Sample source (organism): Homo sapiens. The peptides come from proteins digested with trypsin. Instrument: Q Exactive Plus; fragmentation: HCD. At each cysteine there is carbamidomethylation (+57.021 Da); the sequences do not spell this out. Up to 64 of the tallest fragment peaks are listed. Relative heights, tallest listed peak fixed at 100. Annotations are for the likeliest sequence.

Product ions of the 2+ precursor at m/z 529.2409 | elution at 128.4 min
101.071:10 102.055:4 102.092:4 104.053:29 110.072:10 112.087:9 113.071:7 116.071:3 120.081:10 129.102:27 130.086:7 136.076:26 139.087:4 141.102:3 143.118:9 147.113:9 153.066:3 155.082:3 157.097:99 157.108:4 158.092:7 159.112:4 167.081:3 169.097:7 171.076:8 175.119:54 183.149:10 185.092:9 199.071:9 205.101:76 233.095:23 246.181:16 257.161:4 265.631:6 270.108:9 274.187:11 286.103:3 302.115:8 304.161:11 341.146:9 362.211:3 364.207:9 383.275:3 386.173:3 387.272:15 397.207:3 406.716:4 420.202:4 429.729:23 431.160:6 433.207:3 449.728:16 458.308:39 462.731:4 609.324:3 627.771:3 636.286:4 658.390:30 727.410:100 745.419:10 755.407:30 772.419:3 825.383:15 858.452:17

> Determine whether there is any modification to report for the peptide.
Yes. Modification(s): phosphorylation on S3.

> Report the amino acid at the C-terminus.
R (arginine).

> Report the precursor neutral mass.
M = (m/z − 1.00728) × 2 = 1056.467 Da.

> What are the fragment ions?
mz,ion
727.410,y7-H3PO4+
205.101,a2+
175.119,y1+
458.308,y4+
658.390,y6+
104.053,immonium M
233.095,b2+
429.729,y8-H3PO4++
858.452,y8-H3PO4+
387.272,y3+
825.383,y7+
274.187,y2+
112.087,immonium R-NH3
364.207,y7-H3PO4++
302.115,b3-H3PO4+
158.092,y1-NH3+
431.160,b4-H3PO4+
157.108,y1-H2O+
257.161,y2-NH3+
102.055,immonium E

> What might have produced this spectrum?
TMS[+79.9663]EAALVR (very strong, 99%)

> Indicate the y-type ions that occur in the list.
y1, y2, y3, y4, y6 and y7.

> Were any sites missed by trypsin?
Count: 0.

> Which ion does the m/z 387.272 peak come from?
For m/z 387.272, the assignment is y3+: the last 3 residues (LVR), charge 1+.

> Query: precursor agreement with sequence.
The calculated m/z comes out at 529.2410, for an error of -0.2 ppm.